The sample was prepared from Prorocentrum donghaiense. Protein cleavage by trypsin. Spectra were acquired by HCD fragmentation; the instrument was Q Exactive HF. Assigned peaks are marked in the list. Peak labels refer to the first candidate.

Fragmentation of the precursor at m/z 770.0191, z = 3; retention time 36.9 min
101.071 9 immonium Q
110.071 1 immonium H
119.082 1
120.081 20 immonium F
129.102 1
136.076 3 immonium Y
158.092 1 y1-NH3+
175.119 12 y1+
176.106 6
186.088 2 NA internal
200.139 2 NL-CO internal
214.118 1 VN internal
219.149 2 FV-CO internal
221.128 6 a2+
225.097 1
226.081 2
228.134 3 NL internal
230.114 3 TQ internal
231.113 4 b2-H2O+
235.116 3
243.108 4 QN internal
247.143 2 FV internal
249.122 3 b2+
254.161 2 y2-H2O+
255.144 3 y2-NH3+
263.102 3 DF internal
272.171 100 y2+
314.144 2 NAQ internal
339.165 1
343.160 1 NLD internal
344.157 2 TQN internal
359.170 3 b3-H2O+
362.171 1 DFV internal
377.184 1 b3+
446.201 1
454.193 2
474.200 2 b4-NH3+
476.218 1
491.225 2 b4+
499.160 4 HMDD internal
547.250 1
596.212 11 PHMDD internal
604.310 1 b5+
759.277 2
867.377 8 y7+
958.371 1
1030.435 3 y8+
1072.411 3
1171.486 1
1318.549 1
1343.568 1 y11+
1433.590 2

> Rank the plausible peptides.
FTQNLDFVNAQYPHMDDPR
Posterior probability: 0.99
Other candidates: none

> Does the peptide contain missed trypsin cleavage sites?
None.

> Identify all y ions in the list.
y1, y2, y7, y8 and y11.

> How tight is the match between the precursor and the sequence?
With a calculated m/z of 770.0199, the error comes to -1.0 ppm.

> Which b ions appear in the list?
b2, b3, b4 and b5.